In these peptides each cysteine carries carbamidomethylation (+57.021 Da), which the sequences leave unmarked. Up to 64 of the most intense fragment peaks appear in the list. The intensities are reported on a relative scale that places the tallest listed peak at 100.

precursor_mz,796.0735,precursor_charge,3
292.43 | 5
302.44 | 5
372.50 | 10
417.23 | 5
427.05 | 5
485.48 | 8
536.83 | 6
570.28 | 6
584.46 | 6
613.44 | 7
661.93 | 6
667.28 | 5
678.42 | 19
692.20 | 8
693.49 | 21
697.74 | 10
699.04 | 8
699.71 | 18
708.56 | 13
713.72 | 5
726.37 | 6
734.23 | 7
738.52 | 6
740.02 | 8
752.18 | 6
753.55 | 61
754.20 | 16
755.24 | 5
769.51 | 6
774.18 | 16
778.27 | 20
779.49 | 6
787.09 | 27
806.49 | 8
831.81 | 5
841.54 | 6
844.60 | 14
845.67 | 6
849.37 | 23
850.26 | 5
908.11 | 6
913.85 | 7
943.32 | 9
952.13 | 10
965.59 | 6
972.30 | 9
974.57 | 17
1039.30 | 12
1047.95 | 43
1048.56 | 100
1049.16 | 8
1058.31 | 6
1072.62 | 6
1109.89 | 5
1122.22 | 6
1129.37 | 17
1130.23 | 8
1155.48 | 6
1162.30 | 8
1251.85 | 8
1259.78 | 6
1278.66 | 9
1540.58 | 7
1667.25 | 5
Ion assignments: y5 (584.46); y6 (697.74); y7 (844.60); y10 (1109.89); y16 2+ (849.37); y19 2+ (1047.95); y20 2+ (1129.37); y20 3+ (753.55); b2 (292.43); b19 2+ (1058.31); y19-H2O 2+ (1039.30)
First choice: KYPNWSASVEDHGAFLVVNPR
Confidence in the match: secure
Modifications: none | Chemical formula: C109H160N30O31 | Precursor mass error: +5.1 ppm | Explained intensity: 27% | Backbone bonds with an ion: 8 of 20 | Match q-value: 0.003 | Protein's organism: Lactiplantibacillus plantarum | Measured neutral mass: 2385.199 Da

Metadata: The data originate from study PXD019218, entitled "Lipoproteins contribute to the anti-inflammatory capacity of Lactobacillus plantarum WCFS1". Source species: Lactiplantibacillus plantarum WCFS1. The sample: strain: WCFS1; material: culture supernatant proteins; medium: chemically defined medium; extract: TCA precipitation, SDS-PAGE gel slices; genotype: wild type; fraction: gel slice 1. Cleavage enzyme: trypsin. Setup: LTQ Orbitrap, CID. The fragment scans are low resolution (about ±0.5 m/z).